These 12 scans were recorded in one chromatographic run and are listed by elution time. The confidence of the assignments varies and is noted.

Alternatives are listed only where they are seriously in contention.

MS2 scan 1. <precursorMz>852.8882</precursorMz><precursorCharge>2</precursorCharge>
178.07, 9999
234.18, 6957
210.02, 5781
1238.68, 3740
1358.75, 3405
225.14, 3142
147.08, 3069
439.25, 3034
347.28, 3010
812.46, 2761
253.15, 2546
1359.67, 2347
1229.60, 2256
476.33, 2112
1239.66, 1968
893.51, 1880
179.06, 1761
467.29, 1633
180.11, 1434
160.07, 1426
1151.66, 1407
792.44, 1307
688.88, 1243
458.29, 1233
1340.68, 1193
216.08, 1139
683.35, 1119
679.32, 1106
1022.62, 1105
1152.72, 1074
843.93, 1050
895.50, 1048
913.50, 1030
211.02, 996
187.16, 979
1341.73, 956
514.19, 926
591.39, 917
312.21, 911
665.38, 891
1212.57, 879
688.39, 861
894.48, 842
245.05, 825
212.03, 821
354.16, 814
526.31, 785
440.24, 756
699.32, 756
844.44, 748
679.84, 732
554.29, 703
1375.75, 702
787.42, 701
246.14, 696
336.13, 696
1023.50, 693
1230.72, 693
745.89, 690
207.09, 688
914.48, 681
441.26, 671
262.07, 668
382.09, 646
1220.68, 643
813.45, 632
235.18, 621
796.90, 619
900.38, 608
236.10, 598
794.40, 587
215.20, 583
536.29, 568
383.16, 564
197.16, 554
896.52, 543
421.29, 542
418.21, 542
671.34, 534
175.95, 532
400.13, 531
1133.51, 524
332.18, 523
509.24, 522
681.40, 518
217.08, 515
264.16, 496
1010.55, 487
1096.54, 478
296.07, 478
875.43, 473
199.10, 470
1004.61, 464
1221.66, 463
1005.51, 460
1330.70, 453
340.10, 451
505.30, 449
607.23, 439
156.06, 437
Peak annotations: y1+ +K at 147.08; y2+ +S at 234.18; y3+ +L at 347.28; y4+ +E at 476.33; y5+ +D at 591.39; y7+ +NS at 792.44; y8+ +T at 893.51; y9+ +E at 1022.62; y10+ +E at 1151.66; y11+ +S at 1238.68; y12+ +H at 1375.75; y12++ at 688.39; y13++ +D at 745.89; b2+ +LT at 215.20; b4+ +DH at 467.29; b5+ +S at 554.29; b6+ +E at 683.35; b7+ +E at 812.46; b8+ +T at 913.50; b11+ +NSD at 1229.60; b12+ +E at 1358.75; y4-H2O+ at 458.29; y8-H2O+ at 875.43; y9-H2O+ at 1004.61; y10-H2O+ at 1133.51; y11-H2O+ at 1220.68; b2-H2O+ at 197.16; b3-H2O+ at 312.21; b5-H2O+ at 536.29; b6-H2O+ at 665.38; b7-H2O+ at 794.40; b8-H2O+ at 895.50; b9-NH3+ at 1010.55; b10-H2O+ at 1096.54; b11-NH3+ at 1212.57; b12-H2O+ at 1340.68; a2+ at 187.16; a4+ at 439.25; a5+ at 526.31; precursor-H2O++ at 843.93; b7+ isotope at 813.45; y8+ isotope at 894.48; b8-H2O+ isotope at 896.52; b8+ isotope at 914.48; y9+ isotope at 1023.50; y10+ isotope at 1152.72; b11+ isotope at 1230.72; y11+ isotope at 1239.66; b12-H2O+ isotope at 1341.73; b12+ isotope at 1359.67
Rank 1: LTDHSEETNSDELSK [probable]
Order not shown by the fragments: L1-T2, N9-S10

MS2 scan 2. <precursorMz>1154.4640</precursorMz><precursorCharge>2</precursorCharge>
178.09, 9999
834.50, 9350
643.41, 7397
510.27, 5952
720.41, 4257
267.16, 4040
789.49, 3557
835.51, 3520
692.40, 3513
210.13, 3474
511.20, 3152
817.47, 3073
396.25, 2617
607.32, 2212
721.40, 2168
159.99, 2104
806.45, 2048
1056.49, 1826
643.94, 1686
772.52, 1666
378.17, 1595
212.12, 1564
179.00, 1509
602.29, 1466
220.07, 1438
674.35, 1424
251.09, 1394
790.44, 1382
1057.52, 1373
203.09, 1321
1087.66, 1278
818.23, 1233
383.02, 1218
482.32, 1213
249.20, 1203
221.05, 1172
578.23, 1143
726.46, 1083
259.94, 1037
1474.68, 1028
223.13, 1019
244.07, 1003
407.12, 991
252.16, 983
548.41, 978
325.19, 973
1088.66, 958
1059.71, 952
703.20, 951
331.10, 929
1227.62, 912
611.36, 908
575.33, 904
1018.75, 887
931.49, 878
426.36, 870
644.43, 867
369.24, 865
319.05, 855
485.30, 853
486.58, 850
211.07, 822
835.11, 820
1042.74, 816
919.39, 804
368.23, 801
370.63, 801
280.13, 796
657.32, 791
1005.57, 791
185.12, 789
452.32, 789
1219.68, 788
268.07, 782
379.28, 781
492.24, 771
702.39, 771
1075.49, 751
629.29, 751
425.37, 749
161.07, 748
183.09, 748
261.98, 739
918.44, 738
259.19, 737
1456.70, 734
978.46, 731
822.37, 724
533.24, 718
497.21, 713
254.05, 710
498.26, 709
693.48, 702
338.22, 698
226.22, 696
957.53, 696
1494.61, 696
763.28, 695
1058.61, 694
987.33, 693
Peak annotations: y2+ +SN at 220.07; y8+ at 978.46; y13+ at 1474.68; b2+ +HE at 267.16; b3+ +E at 396.25; b4+ +N at 510.27; b5+ +P at 607.32; b6+ +I at 720.41; b7+ +N at 834.50; b8+ +P at 931.49; b10+ +GV at 1087.66; y2-NH3+ at 203.09; y4-H2O+ at 452.32; y13-H2O+ at 1456.70; b2-H2O+ at 249.20; b3-H2O+ at 378.17; b4-H2O+ at 492.24; b6-H2O+ at 702.39; b7-NH3+ at 817.47; a3+ at 368.23; a4+ at 482.32; a6+ at 692.40; a7+ at 806.45; b6+ isotope at 721.40; b10+ isotope at 1088.66
Rank 1: HEENPINPGVDQC(+57.02)C(+57.02)TSSYSN [confident]
Order not shown by the fragments: H1-E2, G9-V10, D11-Q12, C13-Y18, S19-N20

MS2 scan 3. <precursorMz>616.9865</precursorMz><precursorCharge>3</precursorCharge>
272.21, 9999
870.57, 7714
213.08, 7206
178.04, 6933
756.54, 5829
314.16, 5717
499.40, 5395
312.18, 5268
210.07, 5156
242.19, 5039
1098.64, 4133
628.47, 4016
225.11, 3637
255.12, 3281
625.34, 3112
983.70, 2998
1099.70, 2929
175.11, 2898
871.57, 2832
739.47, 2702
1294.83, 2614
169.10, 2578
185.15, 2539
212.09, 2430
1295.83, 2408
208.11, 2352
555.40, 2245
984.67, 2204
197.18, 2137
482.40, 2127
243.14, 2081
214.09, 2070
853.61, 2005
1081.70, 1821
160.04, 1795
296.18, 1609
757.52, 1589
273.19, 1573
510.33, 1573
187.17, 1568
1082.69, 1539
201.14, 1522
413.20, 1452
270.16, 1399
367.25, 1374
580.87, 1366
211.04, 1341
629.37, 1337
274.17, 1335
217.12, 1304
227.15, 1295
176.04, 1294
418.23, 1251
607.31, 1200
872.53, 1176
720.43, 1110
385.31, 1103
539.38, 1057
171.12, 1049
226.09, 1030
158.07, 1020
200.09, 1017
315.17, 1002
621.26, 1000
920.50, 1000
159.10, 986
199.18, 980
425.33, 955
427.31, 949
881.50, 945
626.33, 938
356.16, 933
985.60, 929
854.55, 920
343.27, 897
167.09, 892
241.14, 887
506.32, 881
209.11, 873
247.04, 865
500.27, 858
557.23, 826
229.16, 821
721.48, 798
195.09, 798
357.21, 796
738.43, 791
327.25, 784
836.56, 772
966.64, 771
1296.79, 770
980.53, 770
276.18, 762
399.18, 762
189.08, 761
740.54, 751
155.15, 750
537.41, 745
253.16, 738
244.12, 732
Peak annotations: y1+ +R at 175.11; y2+ +P at 272.21; y3+ +I at 385.31; y4+ +N at 499.40; y5+ +E at 628.47; y6+ +Q at 756.54; y7+ +N at 870.57; y8+ +I at 983.70; y9+ +D at 1098.64; y11+ +PV at 1294.83; b2+ +LQ at 242.19; b5+ +PDT at 555.40; y4-NH3+ at 482.40; y6-H2O+ at 738.43; y6-NH3+ at 739.47; y8-NH3+ at 966.64; b5-H2O+ at 537.41; y4+ isotope at 500.27; y5+ isotope at 629.37; y6-NH3+ isotope at 740.54; y6+ isotope at 757.52; y7+ isotope at 871.57; y8+ isotope at 984.67; y9+ isotope at 1099.70; y11+ isotope at 1295.83
Rank 1: LQPDTPVDINQENIPR [confident]
Order not shown by the fragments: L1-Q2, P3-T5, P6-V7

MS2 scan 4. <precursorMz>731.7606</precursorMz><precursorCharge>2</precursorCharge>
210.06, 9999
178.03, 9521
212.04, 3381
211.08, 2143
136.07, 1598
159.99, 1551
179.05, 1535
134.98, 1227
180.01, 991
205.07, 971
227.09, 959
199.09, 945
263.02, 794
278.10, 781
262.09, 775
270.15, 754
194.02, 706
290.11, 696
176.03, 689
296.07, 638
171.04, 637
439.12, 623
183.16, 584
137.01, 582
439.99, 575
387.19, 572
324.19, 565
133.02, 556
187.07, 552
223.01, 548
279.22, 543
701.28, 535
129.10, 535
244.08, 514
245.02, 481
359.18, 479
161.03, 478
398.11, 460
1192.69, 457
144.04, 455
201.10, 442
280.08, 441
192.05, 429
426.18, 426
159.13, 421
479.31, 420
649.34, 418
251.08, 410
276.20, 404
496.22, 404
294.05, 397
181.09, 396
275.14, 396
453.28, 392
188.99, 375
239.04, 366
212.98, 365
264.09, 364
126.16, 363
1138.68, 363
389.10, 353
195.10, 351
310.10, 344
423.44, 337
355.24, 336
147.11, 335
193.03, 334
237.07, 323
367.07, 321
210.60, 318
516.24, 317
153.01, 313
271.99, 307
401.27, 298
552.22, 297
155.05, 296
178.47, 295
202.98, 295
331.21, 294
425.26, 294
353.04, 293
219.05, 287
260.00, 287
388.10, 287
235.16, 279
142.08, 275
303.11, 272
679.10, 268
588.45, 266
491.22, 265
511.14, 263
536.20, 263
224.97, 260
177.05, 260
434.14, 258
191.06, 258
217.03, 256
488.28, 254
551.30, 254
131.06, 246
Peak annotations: y4+ at 552.22; b3+ +FDY at 426.18; b5+ +C(+57.02)D at 701.28; a2+ at 235.16; a3+ at 398.11; immonium Y at 136.07
Rank 1: FDYC(+57.02)DIPEC(+57.02)ED [likely]

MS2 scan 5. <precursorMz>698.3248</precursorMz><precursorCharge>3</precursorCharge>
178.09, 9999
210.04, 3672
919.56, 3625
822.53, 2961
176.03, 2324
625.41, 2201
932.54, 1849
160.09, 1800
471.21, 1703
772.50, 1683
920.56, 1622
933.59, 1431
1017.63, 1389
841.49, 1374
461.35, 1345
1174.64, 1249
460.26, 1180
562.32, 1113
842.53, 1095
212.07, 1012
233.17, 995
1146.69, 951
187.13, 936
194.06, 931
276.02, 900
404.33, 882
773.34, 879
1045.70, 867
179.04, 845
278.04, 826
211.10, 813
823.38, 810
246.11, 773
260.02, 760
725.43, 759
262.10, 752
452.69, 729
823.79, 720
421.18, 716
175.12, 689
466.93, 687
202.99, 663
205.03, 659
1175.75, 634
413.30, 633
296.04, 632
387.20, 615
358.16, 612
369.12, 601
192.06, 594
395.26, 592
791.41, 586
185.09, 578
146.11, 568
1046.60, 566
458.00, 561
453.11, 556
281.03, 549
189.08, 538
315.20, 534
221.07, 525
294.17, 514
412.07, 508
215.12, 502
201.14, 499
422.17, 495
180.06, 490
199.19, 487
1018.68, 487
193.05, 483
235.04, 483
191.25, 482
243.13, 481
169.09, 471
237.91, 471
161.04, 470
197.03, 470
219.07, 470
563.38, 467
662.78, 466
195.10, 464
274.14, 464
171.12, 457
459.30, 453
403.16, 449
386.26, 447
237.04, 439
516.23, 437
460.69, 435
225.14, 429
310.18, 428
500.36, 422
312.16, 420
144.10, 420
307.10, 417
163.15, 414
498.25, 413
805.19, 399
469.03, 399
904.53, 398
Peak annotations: y3+ +PC(+57.02)K at 404.33; y4+ +G at 461.35; y5+ +T at 562.32; y6+ +Y at 725.43; y7+ +P at 822.53; y8+ +P at 919.56; y8++ at 460.26; b3+ +(+57.02)-AQR at 413.30; b5+ +PD at 625.41; b6+ +F at 772.50; b7+ +C(+57.02) at 932.54; b8+ +L at 1045.70; b9+ +E at 1174.64; y3-H2O+ at 386.26; y5+ isotope at 563.38; b6+ isotope at 773.34; y7+ isotope at 823.38; y8+ isotope at 920.56; b8+ isotope at 1046.60; b9+ isotope at 1175.75
Rank 1: (+57.02)-AQRPDFC(+57.02)LEPPYTGPC(+57.02)K [likely]

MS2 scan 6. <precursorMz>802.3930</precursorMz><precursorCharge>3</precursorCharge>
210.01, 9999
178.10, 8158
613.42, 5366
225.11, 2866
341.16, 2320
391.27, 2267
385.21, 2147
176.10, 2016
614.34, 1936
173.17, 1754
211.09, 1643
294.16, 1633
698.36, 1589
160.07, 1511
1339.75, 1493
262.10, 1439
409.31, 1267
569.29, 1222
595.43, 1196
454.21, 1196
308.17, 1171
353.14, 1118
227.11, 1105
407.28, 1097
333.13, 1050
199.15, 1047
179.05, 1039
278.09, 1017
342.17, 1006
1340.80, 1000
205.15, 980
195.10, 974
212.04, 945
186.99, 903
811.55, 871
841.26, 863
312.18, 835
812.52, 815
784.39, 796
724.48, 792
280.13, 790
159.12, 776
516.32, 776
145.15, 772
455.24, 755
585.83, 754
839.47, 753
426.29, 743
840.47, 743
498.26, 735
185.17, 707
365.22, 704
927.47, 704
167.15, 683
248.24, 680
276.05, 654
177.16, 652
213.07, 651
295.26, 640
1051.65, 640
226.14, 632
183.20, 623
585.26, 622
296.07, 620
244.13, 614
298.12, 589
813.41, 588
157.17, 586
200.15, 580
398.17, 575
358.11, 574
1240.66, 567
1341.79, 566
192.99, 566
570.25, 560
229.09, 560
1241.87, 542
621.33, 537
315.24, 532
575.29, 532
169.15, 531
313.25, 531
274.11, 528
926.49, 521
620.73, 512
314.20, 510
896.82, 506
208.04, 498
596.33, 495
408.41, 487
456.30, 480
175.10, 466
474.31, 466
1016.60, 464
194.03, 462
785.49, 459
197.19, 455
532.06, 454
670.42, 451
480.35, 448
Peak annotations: y2+ +AD at 205.15; y5+ +PLT at 516.32; y6+ +P at 613.42; b2+ +SH at 225.11; b3+ +C(+57.02) at 385.21; b4+ +I at 498.26; b5+ +A at 569.29; b6+ +E at 698.36; b7+ +I at 811.55; b8+ +D at 926.49; b11+ +KDA at 1240.66; b12+ +V at 1339.75; y6-H2O+ at 595.43; a2+ at 197.19; b5+ isotope at 570.25; y6-H2O+ isotope at 596.33; y6+ isotope at 614.34; b12+ isotope at 1340.80
Rank 1: SHC(+57.02)IAEIDKDAVPENLPPLTAD [confident]
Order not shown by the fragments: S1-H2, K9-A11, P13-L16, P18-T20, A21-D22

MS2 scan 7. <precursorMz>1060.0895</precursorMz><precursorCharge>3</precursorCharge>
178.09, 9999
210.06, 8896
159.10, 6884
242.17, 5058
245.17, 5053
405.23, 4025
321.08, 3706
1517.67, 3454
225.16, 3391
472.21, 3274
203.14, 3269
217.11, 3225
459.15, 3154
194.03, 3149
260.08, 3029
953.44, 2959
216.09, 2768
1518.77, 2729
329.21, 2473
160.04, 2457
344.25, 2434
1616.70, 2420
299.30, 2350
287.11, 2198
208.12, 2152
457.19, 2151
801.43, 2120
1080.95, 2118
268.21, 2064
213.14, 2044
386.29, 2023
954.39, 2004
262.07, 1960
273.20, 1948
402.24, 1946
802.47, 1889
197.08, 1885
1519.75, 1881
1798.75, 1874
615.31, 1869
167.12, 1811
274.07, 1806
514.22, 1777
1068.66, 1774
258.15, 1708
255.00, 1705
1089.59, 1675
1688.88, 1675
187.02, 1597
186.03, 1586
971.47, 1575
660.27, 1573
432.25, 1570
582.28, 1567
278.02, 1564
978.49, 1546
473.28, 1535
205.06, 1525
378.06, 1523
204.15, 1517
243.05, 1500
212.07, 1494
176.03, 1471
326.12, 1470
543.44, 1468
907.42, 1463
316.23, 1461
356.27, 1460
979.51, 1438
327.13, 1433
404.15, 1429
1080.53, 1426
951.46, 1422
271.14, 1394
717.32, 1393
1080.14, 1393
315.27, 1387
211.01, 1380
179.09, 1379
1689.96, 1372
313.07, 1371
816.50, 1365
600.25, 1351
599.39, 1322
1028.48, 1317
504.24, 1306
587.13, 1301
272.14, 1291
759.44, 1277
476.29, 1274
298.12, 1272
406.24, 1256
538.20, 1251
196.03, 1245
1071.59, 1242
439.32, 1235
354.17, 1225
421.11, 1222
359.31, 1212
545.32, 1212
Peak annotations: y3+ +PSG at 260.08; y6+ +HC(+57.02)C(+57.02) at 717.32; y6++ at 359.31; y7+ +V at 816.50; y8+ +H at 953.44; y10++ +ED at 599.39; y12+ +C(+57.02)C(+57.02) at 1517.67; y12++ at 759.44; y13+ +V at 1616.70; y18++ at 1080.14; b2+ +LQ at 242.17; b3+ +S at 329.21; b4+ +G at 386.29; b5+ +A at 457.19; y4-H2O+ at 402.24; b2-NH3+ at 225.16; b5-H2O+ at 439.32; immonium W at 159.10; y8+ isotope at 954.39; y12+ isotope at 1518.77
Rank 1: LQSGAWGC(+57.02)C(+57.02)PFVQAVC(+57.02)C(+57.02)EDHVHC(+57.02)C(+57.02)PSG [confident]
Order not shown by the fragments: L1-Q2, W6-C9, P10-A14, E18-D19, H22-C24, P25-G27

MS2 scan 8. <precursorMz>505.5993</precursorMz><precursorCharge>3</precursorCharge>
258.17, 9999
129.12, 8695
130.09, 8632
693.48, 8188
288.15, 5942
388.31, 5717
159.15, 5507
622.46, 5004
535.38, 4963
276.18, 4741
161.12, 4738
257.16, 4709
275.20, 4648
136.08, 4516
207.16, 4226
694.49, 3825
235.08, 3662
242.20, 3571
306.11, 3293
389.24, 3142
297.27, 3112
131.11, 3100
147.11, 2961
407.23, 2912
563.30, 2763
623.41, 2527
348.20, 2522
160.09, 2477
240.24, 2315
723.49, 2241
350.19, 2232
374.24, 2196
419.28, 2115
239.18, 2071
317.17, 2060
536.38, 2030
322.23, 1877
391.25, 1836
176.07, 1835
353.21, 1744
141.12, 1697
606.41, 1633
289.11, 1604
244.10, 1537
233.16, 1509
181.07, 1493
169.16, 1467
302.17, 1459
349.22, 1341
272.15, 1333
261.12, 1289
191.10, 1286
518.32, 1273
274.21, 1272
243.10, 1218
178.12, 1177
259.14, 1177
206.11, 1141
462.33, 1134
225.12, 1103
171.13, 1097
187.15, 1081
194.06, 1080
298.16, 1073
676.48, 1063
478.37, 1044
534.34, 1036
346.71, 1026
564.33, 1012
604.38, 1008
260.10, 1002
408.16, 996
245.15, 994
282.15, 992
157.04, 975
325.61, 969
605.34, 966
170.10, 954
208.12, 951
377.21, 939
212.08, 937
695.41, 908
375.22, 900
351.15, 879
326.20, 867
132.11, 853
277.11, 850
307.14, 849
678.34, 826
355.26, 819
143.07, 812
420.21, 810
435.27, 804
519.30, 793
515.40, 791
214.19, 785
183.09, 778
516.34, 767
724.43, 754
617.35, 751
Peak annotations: y1+ +K at 147.11; y2+ +Q at 275.20; y3+ +L at 388.31; y4+ +F at 535.38; y5+ +S at 622.46; y6+ +A at 693.48; b2+ +(+57.02)-MK at 317.17; y1-H2O+ at 129.12; y2-H2O+ at 257.16; y5-H2O+ at 604.38; a1+ at 161.12; y9++ or y4-NH3+ at 518.32; immonium Y at 136.08; immonium W at 159.15; y4+ isotope at 536.38; y5+ isotope at 623.41; y6+ isotope at 694.49
Rank 1: (+57.02)-MKYWGVASFLQK [unlikely] / M(+57.02)KYWGVASFLQK [unlikely] / MK(+57.02)YWGVASFLQK [unlikely]
The site of the modification is ambiguous.

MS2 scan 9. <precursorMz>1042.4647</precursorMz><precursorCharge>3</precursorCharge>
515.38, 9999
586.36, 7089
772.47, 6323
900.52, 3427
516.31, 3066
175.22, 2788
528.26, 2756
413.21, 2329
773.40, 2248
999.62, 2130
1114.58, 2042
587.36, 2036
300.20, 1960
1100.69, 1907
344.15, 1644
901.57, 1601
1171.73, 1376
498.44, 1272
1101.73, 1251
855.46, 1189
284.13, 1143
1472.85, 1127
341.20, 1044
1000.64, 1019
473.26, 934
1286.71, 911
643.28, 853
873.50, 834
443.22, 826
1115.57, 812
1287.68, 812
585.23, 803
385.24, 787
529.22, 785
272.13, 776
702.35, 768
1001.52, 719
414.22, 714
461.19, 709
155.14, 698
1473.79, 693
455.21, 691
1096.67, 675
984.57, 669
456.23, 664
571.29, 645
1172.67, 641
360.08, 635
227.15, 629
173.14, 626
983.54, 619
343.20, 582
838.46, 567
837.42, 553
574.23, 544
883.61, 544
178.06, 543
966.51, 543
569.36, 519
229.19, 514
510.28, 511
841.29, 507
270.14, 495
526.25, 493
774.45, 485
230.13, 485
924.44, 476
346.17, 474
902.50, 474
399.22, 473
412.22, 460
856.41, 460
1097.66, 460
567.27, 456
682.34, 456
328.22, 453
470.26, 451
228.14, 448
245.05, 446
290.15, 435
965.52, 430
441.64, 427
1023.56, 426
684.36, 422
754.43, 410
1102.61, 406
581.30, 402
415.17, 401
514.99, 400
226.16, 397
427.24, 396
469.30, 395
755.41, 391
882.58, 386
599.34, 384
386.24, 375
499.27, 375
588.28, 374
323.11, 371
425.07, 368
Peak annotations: y1+ +R at 175.22; y2+ +D at 290.15; y4+ +PQ at 515.38; y5+ +A at 586.36; y6+ +W at 772.47; y7+ +Q at 900.52; y8+ +V at 999.62; y9+ +T at 1100.69; y10+ +A at 1171.73; y11+ +D at 1286.71; y13+ +GE at 1472.85; b3+ +C(+39.99)GV at 300.20; b4+ +L at 413.21; b5+ +D at 528.26; b6+ +D at 643.28; b8+ +ET at 873.50; b10+ +QL at 1114.58; y5-NH3+ at 569.36; y7-H2O+ at 882.58; b5-H2O+ at 510.28; b8-H2O+ at 855.46; b9-H2O+ at 983.54; a2+ at 173.14; b4+ isotope at 414.22; y4+ isotope at 516.31; b5+ isotope at 529.22; y5+ isotope at 587.36; y6+ isotope at 773.40; b8-H2O+ isotope at 856.41; y7+ isotope at 901.57; y8+ isotope at 1000.64; y9+ isotope at 1101.73; b10+ isotope at 1115.57; y10+ isotope at 1172.67; y11+ isotope at 1287.68; y13+ isotope at 1473.79
Rank 1: C(+39.99)GVLDDETQLAGGAGPEGEDATVQWAPQDR [likely]

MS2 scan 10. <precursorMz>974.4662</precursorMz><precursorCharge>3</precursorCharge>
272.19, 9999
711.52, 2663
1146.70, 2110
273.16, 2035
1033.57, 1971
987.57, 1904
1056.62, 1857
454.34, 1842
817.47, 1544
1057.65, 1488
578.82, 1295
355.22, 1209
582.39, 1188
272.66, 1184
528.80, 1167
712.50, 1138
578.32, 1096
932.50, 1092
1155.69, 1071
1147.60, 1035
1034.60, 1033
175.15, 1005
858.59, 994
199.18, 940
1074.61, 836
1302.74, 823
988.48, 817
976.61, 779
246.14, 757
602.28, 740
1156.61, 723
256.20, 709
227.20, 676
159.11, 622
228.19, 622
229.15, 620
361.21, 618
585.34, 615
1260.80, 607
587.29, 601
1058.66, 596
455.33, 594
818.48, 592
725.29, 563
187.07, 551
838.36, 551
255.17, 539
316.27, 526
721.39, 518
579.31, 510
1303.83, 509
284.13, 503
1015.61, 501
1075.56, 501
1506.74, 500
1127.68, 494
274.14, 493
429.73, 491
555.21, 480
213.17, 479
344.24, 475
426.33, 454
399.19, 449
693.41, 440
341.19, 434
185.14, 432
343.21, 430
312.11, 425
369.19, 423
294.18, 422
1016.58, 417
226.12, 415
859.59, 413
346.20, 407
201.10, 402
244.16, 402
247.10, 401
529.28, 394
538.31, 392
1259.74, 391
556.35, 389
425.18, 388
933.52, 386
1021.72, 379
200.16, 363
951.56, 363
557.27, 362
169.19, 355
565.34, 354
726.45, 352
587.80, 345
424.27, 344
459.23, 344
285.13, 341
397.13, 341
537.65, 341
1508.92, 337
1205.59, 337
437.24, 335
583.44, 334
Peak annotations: y1+ +R at 175.15; y2+ +P at 272.19; y5+ +TND at 602.28; y7+ +SQ at 817.47; y8+ +D at 932.50; y9+ +T at 1033.57; y10+ +I at 1146.70; y11+ +I at 1259.74; y13+ +SC(+57.02) at 1506.74; b1+ +(+57.02)-T at 159.11; b2+ +P at 256.20; b3+ +V at 355.22; b4+ +V at 454.34; b5+ +Q at 582.39; b6+ +E at 711.52; b7+ +F at 858.59; b8+ +E at 987.57; b9+ +S at 1074.61; b11+ +VE at 1302.74; y5-NH3+ at 585.34; y9-H2O+ at 1015.61; b5-NH3+ at 565.34; b6-H2O+ at 693.41; b9-H2O+ at 1056.62; b10-H2O+ at 1155.69; b4+ isotope at 455.33; b5+ isotope at 583.44; b6+ isotope at 712.50; y7+ isotope at 818.48; b7+ isotope at 859.59; y8+ isotope at 933.52; b8+ isotope at 988.48; y9+ isotope at 1034.60; b9-H2O+ isotope at 1057.65; b9+ isotope at 1075.56; y10+ isotope at 1147.60; b11+ isotope at 1303.83
Rank 1: (+57.02)-TPVVQEFESVELSC(+57.02)IITDSQTNDPR [probable]
Order not shown by the fragments: V10-E11, S13-C14, S19-Q20, T21-D23

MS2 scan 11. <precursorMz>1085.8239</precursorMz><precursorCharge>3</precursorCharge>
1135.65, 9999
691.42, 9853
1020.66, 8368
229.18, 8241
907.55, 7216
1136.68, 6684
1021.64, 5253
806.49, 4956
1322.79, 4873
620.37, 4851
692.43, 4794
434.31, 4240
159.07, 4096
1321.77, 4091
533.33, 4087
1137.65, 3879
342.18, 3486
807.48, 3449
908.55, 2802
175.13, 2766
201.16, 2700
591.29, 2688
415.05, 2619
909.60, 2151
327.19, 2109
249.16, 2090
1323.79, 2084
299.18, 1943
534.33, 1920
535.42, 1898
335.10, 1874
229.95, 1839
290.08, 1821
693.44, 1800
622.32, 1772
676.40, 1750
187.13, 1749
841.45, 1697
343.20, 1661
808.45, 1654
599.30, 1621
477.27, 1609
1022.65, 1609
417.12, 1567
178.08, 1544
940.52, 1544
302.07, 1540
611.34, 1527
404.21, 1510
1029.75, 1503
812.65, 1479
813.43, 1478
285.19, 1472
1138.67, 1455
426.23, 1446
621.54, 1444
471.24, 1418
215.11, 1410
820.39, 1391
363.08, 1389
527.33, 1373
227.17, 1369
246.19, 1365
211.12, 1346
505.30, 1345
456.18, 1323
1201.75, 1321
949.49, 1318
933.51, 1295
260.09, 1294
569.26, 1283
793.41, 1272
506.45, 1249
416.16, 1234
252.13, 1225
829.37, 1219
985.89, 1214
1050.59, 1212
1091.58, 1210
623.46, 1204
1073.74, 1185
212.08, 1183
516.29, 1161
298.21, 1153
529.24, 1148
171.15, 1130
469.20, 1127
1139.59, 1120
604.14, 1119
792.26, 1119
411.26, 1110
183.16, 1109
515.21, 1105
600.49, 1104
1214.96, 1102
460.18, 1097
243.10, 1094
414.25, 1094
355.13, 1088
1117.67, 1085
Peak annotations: y1+ +R at 175.13; y3+ +VC(+57.02) at 434.31; y4+ +V at 533.33; y5+ +S at 620.37; y6+ +A at 691.42; y7+ +D at 806.49; y8+ +T at 907.55; y9+ +L at 1020.66; y10+ +D at 1135.65; y11+ +W at 1321.77; b2+ +VE at 229.18; b3+ +I at 342.18; b4+ +Y at 505.30; b8+ at 940.52; y4-NH3+ at 516.29; a2+ at 201.16; immonium W at 159.07; y4+ isotope at 534.33; y5+ isotope at 621.54; y6+ isotope at 692.43; y8+ isotope at 908.55; y9+ isotope at 1021.64; y10+ isotope at 1136.68
Rank 1: VEIYYSGQWGTVC(+57.02)ENM(+15.99)WDLTDASVVC(+57.02)R at M+1 [probable]
Order not shown by the fragments: V1-E2, Y5-Q8, W9-M16, V25-C26

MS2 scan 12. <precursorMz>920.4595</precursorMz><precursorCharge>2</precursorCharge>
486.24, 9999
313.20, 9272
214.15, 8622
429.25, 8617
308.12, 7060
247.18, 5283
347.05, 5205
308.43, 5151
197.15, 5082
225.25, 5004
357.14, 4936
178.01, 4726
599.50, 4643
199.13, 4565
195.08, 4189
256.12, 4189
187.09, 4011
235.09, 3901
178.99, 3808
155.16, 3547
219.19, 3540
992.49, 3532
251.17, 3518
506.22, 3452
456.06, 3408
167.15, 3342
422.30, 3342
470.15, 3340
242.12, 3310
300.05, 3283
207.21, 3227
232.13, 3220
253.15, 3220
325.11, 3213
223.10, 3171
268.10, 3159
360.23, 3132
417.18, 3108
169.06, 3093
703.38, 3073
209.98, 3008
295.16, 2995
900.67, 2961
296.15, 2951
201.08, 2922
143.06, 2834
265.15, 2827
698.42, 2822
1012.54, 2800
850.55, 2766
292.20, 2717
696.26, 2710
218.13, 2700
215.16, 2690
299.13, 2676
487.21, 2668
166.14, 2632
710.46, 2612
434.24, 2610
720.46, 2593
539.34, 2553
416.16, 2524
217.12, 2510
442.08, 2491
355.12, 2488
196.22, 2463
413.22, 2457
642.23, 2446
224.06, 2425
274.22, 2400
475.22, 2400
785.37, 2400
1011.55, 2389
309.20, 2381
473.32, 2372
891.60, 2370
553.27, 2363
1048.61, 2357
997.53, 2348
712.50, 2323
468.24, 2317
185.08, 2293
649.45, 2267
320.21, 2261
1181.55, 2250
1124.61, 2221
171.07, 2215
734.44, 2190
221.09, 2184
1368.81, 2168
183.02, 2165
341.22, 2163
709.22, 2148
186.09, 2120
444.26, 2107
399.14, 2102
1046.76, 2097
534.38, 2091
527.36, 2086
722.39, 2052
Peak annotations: y2+ +LC(+57.02) at 292.20; y3+ +H at 429.25; y4+ +G at 486.24; y6+ +II at 712.50; y9+ +ADL at 1011.55; y9++ at 506.22; y10+ +L at 1124.61; y11+ +G at 1181.55; b2+ +QL at 242.12; b3+ +A at 313.20; b4+ +C(+57.02) at 473.32; y2-H2O+ at 274.22; y4-H2O+ at 468.24; b3-H2O+ at 295.16; b6-NH3+ at 642.23; b10-H2O+ at 997.53; a2+ at 214.15; y4+ isotope at 487.21
Rank 1: QLAC(+57.02)GEGLADLIIGHLC(+57.02) [confident]
Order not shown by the fragments: Q1-L2, G5-E6, A9-L11, L16-C17

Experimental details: The digestion used trypsin. Tandem mass spectra were obtained by HCD. Low-resolution MS/MS; allow 0.5 m/z on fragment masses.